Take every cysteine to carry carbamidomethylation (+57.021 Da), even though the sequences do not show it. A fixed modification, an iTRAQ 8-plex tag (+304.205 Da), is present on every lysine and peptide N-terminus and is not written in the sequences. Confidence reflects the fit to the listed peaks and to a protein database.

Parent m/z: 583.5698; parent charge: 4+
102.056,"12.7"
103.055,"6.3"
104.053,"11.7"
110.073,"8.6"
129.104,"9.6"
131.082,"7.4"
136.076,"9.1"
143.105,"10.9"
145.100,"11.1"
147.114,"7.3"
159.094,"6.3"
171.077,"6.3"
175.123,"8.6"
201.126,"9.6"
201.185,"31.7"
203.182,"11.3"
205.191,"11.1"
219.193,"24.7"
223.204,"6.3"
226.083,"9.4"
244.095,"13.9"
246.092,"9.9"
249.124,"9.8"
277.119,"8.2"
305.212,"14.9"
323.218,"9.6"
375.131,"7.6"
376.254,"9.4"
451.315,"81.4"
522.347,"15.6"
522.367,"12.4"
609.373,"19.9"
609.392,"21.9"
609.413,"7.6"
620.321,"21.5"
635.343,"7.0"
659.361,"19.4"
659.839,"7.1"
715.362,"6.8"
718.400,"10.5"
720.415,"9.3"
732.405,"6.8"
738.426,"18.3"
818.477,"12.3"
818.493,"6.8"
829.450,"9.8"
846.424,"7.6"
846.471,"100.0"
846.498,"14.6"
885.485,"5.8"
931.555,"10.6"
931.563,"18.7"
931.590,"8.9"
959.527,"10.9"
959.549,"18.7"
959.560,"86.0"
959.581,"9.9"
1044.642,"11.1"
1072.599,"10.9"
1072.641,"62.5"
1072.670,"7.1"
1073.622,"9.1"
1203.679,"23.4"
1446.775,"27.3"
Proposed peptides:
* RGEAQLLMNEFESAK	99%
Modified residues: only the fixed ones
Theoretical neutral mass: 2330.2514 Da
Intensity explained: 57%
Bonds covered: 10 of 14
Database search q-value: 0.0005
Protein match: peptidylprolyl isomerase (FKBP5, A0ABI7ZQD1)
Position in protein: 357-371
Neutral mass: 2330.250 Da
Ions assigned:
imm M	104.053
int(MN)	246.092
int(EF-28)	249.124
int(EF)	277.119
intact tag	305.212
int(MNE)	375.131
y1	451.315
y2	522.347
y3	609.392
b9^2	659.361
b10-17^2	715.362
y4-18	720.415
y4	738.426
a5	818.477
b5-17	829.450
b5	846.471
y5	885.485
a6	931.563
b6	959.560
a7	1044.642
b7	1072.641
b8	1203.679
b10	1446.775

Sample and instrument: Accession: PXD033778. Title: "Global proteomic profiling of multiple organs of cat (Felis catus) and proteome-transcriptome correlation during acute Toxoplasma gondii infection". Organism: Felis catus. Sample details: time: 7 days post-infection. The protease used was trypsin. Instrument for these spectra: TripleTOF 5600.